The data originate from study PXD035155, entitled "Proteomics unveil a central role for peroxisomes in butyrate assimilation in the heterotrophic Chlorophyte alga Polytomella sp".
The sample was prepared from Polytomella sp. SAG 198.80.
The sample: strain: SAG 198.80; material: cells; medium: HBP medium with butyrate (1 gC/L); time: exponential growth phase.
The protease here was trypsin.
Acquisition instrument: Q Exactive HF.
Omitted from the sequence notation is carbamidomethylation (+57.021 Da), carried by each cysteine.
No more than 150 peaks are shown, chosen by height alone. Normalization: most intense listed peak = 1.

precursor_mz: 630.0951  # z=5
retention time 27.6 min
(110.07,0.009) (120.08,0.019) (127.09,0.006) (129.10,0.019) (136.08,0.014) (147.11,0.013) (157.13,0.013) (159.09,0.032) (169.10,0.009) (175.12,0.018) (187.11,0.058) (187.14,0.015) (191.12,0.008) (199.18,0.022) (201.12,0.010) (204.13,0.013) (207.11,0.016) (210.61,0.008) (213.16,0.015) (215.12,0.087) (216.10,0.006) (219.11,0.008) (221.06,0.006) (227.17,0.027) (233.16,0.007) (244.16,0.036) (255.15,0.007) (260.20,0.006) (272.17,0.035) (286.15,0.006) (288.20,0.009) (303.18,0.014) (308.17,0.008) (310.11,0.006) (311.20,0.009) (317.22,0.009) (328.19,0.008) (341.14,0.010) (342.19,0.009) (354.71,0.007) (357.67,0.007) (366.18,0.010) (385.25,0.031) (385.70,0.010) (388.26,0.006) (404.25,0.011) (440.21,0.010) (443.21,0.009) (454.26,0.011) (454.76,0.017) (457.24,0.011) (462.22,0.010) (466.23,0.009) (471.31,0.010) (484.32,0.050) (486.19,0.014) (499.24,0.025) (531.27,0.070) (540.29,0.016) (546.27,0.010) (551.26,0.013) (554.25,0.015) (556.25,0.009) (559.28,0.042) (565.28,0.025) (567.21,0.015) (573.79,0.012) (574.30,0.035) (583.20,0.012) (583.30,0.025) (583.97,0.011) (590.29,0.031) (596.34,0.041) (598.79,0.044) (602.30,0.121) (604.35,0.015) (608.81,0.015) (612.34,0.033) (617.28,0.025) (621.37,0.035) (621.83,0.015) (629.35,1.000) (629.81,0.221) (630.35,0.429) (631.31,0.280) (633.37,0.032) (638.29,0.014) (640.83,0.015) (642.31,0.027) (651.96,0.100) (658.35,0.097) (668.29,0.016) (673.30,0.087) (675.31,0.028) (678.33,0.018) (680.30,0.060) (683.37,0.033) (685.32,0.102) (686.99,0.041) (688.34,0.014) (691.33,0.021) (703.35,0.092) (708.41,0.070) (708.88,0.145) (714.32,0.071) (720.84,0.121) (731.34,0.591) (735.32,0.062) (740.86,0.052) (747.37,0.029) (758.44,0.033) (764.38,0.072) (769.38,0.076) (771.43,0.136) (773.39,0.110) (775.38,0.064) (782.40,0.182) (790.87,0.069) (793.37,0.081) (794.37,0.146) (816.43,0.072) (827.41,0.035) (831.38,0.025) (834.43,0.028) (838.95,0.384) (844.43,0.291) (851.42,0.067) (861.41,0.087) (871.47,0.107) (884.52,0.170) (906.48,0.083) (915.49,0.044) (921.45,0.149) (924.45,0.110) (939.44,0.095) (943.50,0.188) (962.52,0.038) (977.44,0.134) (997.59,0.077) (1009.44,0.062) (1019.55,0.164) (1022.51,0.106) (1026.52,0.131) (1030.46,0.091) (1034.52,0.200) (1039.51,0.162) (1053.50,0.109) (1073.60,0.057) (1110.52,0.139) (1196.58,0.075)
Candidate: RYPNAEIVWSQEEHM[+15.9949]NM[+15.9949]GAYSHVLPR
Est. probability: 0.99
Competing matches: none close
Chemical formula: C137H204N40O42S2
Monoisotopic mass: 3145.4498 Da
Mass error: -3.4 ppm
Cleavages seen: 15 of 25
Protein match: 2-oxoglutarate dehydrogenase, mitochondrial (PPAR00522_LOCUS21743, A0A7S0YTI5)
Position in protein: 951-976
Observed mass: 3145.439 Da
Residues whose order the peaks leave open: R1-N4, Q11-N16, M17-A19
Fragment ions: 110.07 [immonium H], 136.08 [immonium Y], 159.09 [immonium W], 175.12 [y(1)], 255.15 [y(2)-NH3], 272.17 [y(2)], 311.20 [y(5)^2+], 354.71 [y(6)^2+], 357.67 [b(6)-NH3^2+], 366.18 [b(6)^2+], 385.25 [y(3)], 484.32 [y(4)], 531.27 [b(4)], 565.28 [b(9)^2+], 573.79 [y(10)^2+], 602.30 [b(5)], 604.35 [y(5)-NH3], 608.81 [b(10)^2+], 621.37 [y(5)], 673.30 [y(17)^3+], 703.35 [a(6)], 708.41 [y(6)], 714.32 [b(6)-NH3], 731.34 [b(6)], 735.32 [y(18)^3+], 793.37 [b(13)-NH3^2+], 816.43 [a(7)], 827.41 [b(7)-NH3], 844.43 [b(7)], 861.41 [b(14)-H2O^2+], 871.47 [y(7)], 943.50 [b(8)], 977.44 [y(17)-CH4SO^2+], 1009.44 [y(17)^2+]
Likely interfering peptide: DVLEQDGHILIVNSNPK, 3+, precursor 631.00. Ions: 147.11 [y(1)], 244.16 [y(2)], 328.19 [b(3)], 559.28 [y(5)], 658.35 [y(6)], 884.52 [y(8)]